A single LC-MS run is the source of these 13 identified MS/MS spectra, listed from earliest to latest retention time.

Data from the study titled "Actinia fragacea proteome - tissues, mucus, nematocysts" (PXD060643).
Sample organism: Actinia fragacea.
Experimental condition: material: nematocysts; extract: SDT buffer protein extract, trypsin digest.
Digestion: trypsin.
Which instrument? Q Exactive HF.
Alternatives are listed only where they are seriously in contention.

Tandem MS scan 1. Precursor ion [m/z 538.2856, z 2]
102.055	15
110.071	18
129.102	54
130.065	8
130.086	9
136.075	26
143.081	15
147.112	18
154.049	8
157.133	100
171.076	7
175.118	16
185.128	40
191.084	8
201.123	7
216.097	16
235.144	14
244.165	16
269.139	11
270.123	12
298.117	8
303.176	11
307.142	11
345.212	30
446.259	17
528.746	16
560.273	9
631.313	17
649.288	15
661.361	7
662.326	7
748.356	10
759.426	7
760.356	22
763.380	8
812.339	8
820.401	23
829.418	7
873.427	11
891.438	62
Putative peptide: AIAGTTDTPTK, 99%
Mass error: +0.9 ppm
Share of listed intensity explained: 51%
Bonds covered: 6 of 10
Fragment annotation: y1-H2O (129.102), y1-NH3 (130.086), y1 (147.112), a2 (157.133), b2 (185.128), y3 (345.212), y4 (446.259), y7 (763.380), y8 (820.401), y9-H2O (873.427), y9 (891.438)

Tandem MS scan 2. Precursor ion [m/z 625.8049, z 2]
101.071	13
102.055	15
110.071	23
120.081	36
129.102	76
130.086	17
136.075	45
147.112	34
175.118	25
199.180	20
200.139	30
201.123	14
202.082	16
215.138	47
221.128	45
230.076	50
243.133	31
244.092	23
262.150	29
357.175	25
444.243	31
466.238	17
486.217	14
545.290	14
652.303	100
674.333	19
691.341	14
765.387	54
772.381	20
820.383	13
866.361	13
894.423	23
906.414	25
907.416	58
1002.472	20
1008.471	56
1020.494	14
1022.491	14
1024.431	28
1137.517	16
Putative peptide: LENEIGEYQR, 99%
Mass error: +1.1 ppm
Share of listed intensity explained: 41%
Bonds covered: 7 of 9
Fragment annotation: immonium Q (101.071), immonium E (102.055), immonium Y (136.075), y1 (175.118), a2 (215.138), b2 (243.133), b3 (357.175), y3 (466.238), b4 (486.217), y5 (652.303), y6 (765.387), y7 (894.423), y8 (1008.471), y9 (1137.517)

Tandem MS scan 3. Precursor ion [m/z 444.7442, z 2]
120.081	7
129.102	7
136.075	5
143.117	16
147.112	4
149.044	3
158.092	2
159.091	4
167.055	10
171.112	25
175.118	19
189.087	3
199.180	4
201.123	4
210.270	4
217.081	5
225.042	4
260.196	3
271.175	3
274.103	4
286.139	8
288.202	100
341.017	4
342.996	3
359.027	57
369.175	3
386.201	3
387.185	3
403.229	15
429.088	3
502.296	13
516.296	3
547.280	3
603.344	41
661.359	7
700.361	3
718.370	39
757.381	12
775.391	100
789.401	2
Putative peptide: LGDTVDIR, 99%
Mass error: +2.9 ppm
Share of listed intensity explained: 75%
Bonds covered: 7 of 7
Fragment annotation: a2 (143.117), y1-NH3 (158.092), b2 (171.112), y1 (175.118), DT-CO internal (189.087), TV internal (201.123), DT internal (217.081), y2-NH3 (271.175), GDT internal (274.103), b3 (286.139), y2 (288.202), b4-H2O (369.175), y3-NH3 (386.201), b4 (387.185), y3 (403.229), y4 (502.296), y5 (603.344), y6-H2O (700.361), y6 (718.370), y7-H2O (757.381), y7 (775.391)

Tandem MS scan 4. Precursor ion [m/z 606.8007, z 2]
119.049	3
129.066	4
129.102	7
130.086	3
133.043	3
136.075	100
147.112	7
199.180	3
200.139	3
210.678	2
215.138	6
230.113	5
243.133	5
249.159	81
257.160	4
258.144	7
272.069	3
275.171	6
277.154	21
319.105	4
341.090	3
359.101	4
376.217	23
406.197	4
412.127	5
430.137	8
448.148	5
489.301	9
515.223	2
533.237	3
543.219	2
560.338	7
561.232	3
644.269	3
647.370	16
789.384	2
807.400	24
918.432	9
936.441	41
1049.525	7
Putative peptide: YLEC(+57.02)SALTQK, 99%
Mass error: +1.0 ppm
Share of listed intensity explained: 89%
Bonds covered: 9 of 9
Fragment annotation: y1-H2O (129.102), y1-NH3 (130.086), immonium C(cam) (133.043), immonium Y (136.075), y1 (147.112), LT internal (215.138), TQ internal (230.113), LE internal (243.133), a2 (249.159), y2-H2O (257.160), y2-NH3 (258.144), y2 (275.171), b2 (277.154), C(+57.02)SA internal (319.105), y3 (376.217), b3 (406.197), EC(+57.02)SA internal (448.148), y4 (489.301), y5 (560.338), y6 (647.370), y7-H2O (789.384), y7 (807.400), y8-H2O (918.432), y8 (936.441), y9 (1049.525)

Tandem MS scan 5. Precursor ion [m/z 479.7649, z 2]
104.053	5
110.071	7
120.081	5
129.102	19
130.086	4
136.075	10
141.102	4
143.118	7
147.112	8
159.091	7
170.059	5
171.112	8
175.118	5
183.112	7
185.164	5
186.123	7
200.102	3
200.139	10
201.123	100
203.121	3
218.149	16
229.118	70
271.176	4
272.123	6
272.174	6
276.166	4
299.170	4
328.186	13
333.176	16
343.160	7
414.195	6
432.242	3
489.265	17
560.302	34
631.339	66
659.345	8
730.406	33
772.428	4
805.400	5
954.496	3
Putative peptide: DLVAAGVDAK, 99%
Mass error: +2.2 ppm
Share of listed intensity explained: 80%
Bonds covered: 8 of 9
Fragment annotation: y1-H2O (129.102), y1-NH3 (130.086), VA-CO internal (143.118), y1 (147.112), VA internal (171.112), AAG internal (200.102), y2-H2O (200.139), a2 (201.123), y2 (218.149), b2 (229.118), GVD internal (272.123), VAAG internal (299.170), b3 (328.186), y3 (333.176), AGVD internal (343.160), y4 (432.242), y5 (489.265), y6 (560.302), y7 (631.339), y8 (730.406)

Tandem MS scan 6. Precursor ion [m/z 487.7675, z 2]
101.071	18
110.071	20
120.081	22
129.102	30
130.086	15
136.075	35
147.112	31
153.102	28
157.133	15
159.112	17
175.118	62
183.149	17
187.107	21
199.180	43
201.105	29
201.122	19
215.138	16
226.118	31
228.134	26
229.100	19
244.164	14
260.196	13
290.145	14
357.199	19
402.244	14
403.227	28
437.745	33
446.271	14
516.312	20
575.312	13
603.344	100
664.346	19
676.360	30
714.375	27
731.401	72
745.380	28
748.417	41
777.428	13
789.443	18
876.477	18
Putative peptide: GSVQSILDR, 99%
Mass error: +1.2 ppm
Share of listed intensity explained: 37%
Bonds covered: 6 of 8
Fragment annotation: immonium Q (101.071), y1 (175.118), b3-H2O (226.118), y2 (290.145), y6-H2O 2+ (357.199), y3 (403.227), y4 (516.312), y5 (603.344), y6-NH3 (714.375), y6 (731.401)

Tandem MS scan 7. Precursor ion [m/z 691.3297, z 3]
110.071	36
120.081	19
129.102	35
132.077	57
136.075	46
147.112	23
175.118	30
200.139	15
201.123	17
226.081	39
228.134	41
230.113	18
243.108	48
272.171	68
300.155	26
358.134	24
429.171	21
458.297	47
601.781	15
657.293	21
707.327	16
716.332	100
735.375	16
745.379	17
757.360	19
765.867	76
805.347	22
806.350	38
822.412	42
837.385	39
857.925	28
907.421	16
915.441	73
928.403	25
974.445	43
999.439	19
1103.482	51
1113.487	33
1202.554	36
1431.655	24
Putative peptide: NQDALVTQVEHC(+57.02)NSTISR, 99%
Mass error: -3.9 ppm
Share of listed intensity explained: 65%
Bonds covered: 10 of 17
Fragment annotation: immonium H (110.071), y1 (175.118), QV-CO internal (200.139), VT internal (201.123), b2-NH3 (226.081), QV internal (228.134), TQ internal (230.113), b2 (243.108), DAL internal (300.155), b3 (358.134), b4 (429.171), y10 2+ (601.781), y11-NH3 2+ (657.293), y12-H2O 2+ (707.327), y12 2+ (716.332), y13-NH3 2+ (757.360), y13 2+ (765.867), y14 2+ (822.412), y7 (837.385), y15 2+ (857.925), y16 2+ (915.441), y8 (974.445), y9 (1103.482), y10 (1202.554), y12 (1431.655)

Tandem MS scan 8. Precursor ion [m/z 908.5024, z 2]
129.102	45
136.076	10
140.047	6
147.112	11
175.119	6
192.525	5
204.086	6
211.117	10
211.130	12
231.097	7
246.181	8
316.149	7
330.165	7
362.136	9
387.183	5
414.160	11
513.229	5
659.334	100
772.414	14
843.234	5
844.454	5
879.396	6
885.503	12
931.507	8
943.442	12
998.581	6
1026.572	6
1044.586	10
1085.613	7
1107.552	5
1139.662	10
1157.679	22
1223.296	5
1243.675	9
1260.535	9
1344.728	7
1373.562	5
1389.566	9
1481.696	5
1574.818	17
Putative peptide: IKTETGTSILIPSNDVK, 99%
Mass error: -4.8 ppm
Share of listed intensity explained: 68%
Bonds covered: 10 of 16
Fragment annotation: y1-H2O (129.102), y1 (147.112), TE internal (231.097), y2 (246.181), PSND internal (414.160), PSNDV internal (513.229), y6 (659.334), y7 (772.414), y8 (885.503), b9 (931.507), y9 (998.581), b10-H2O (1026.572), b10 (1044.586), y10 (1085.613), b11-H2O (1139.662), b11 (1157.679), y12 (1243.675), y13 (1344.728), y15 (1574.818)

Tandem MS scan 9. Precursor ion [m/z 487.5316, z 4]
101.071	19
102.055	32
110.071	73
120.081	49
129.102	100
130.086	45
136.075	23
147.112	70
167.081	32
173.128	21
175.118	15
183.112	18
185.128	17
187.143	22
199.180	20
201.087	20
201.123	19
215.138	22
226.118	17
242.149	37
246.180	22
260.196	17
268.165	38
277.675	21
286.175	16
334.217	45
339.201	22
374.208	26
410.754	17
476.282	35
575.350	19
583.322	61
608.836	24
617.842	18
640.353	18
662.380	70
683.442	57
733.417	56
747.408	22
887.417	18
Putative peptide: QVKPFIEEGVHPQIVVK, 90%
Mass error: -0.8 ppm
Share of listed intensity explained: 49%
Bonds covered: 6 of 16
Fragment annotation: a1 (101.071), immonium E (102.055), immonium H (110.071), immonium F (120.081), y1-H2O (129.102), y1-NH3 (130.086), y1 (147.112), y3 2+ (173.128), y2 (246.180), b3-NH3 (339.201), y7 2+ (410.754), b5-NH3 (583.322), y11-H2O 2+ (608.836), y11 2+ (617.842), y6 (683.442)

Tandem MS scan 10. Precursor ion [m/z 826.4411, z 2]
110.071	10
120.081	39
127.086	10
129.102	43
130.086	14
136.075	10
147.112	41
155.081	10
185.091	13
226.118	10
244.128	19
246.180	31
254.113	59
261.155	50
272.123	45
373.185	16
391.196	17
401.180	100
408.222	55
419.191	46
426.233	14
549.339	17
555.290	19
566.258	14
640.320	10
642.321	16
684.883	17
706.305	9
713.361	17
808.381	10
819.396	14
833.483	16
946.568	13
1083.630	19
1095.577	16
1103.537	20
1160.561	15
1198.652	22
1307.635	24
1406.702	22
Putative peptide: GPQGIDHLDGIGFVVK, 90%
Mass error: -3.2 ppm
Share of listed intensity explained: 31%
Bonds covered: 6 of 15
Fragment annotation: immonium H (110.071), immonium F (120.081), a2 (127.086), y1-H2O (129.102), y1-NH3 (130.086), y1 (147.112), b2 (155.081), y2 (246.180), y5 (549.339), b11 (1103.537), b12 (1160.561), b13 (1307.635), b14 (1406.702)

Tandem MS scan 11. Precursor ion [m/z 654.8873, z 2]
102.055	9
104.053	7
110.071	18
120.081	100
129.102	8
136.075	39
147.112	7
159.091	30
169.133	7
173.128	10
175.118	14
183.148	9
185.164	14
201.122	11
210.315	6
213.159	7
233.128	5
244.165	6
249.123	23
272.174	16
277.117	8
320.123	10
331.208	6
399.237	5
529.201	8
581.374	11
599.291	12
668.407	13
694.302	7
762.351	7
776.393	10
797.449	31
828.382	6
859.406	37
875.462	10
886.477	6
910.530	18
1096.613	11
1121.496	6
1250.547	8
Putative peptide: LVWIESPVLPR, 99%
Mass error: -0.1 ppm
Share of listed intensity explained: 31%
Bonds covered: 7 of 10
Fragment annotation: immonium E (102.055), immonium W (159.091), y1 (175.118), a2 (185.164), b2 (213.159), y2 (272.174), b3 (399.237), y5 (581.374), y6 (668.407), y7 (797.449), y8 (910.530), y9 (1096.613)

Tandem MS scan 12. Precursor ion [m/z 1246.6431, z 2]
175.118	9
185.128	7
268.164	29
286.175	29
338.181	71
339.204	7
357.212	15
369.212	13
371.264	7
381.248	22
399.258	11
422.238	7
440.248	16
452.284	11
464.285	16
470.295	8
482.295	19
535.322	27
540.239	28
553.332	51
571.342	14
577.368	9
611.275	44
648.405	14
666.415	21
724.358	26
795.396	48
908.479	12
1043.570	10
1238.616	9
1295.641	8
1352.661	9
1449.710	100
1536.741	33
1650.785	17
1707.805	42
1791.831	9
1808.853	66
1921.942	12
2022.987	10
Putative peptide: LATIATITGNSPGGGC(+57.02)LIALASDYR, 99%
Mass error: -1.0 ppm
Share of listed intensity explained: 86%
Bonds covered: 20 of 24
Fragment annotation: y1 (175.118), b2 (185.128), b3-H2O (268.164), b3 (286.175), y2 (338.181), ATIA internal (357.212), a4 (371.264), b4-H2O (381.248), b4 (399.258), b5-H2O (452.284), b5 (470.295), y4 (540.239), b6-H2O (553.332), b6 (571.342), y5 (611.275), b7-H2O (666.415), y6 (724.358), y7 (795.396), y8 (908.479), b11 (1043.570), y11 (1238.616), y12 (1295.641), y13 (1352.661), y14 (1449.710), y15 (1536.741), y16 (1650.785), y17 (1707.805), y18-NH3 (1791.831), y18 (1808.853), y19 (1921.942), y20 (2022.987)

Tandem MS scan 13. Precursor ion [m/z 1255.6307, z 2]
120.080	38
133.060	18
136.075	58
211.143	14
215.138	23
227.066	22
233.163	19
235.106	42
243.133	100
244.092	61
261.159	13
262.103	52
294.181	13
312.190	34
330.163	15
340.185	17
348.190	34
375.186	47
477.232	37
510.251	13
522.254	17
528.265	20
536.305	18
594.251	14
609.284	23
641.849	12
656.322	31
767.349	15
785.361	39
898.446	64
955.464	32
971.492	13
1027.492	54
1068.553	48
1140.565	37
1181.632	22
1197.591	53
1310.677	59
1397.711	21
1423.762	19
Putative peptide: EIPLTSEQELGLLTDYVSFLEN, 99%
Mass error: -0.3 ppm
Share of listed intensity explained: 79%
Bonds covered: 13 of 21
Fragment annotation: immonium F (120.080), y1 (133.060), immonium Y (136.075), IP internal (211.143), a2 (215.138), FL-CO internal (233.163), SF internal (235.106), b2 (243.133), y2-H2O (244.092), FL internal (261.159), y2 (262.103), a3 (312.190), LTD internal (330.163), b3 (340.185), SFL internal (348.190), y3 (375.186), SFLE internal (477.232), y4 (522.254), PLTSE internal (528.265), b5-H2O (536.305), y5 (609.284), PLTSEQ internal (656.322), b8 (898.446), b9 (1027.492), b10 (1140.565), b11 (1197.591), b12 (1310.677), b13 (1423.762)